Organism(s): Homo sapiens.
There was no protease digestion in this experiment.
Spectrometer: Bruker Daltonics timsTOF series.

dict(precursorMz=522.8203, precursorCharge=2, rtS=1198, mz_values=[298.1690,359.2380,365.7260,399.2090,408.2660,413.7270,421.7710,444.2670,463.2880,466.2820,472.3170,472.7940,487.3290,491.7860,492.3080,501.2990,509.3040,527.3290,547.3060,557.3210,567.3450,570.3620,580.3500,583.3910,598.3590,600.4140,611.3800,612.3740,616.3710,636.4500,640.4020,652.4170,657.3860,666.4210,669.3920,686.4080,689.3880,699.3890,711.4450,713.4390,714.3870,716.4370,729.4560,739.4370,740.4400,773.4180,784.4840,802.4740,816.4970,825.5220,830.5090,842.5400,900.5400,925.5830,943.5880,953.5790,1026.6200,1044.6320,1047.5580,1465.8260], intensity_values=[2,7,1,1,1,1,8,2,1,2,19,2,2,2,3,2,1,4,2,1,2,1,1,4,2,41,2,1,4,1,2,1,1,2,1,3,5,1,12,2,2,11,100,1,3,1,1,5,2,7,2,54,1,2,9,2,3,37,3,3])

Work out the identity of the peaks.
y3 at 359.2380; y4 at 472.3170; y5 at 600.4140; y6 at 729.4560; y7 at 842.5400; y8 at 943.5880; b6 at 686.4080; y5-NH3 at 583.3910; y6-H2O at 711.4450; y7-NH3 at 825.5220; y8-H2O at 925.5830; y8-H2O++ at 463.2880; b3-H2O at 298.1690; b6-NH3 at 669.3920; precursor at 1044.6320; internal EKLR at 527.3290

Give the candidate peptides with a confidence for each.
TTIEKLRAI
How sure: 99%

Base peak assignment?
m/z 729.4560, ion y6, the last 6 residues (EKLRAI), charge 1+.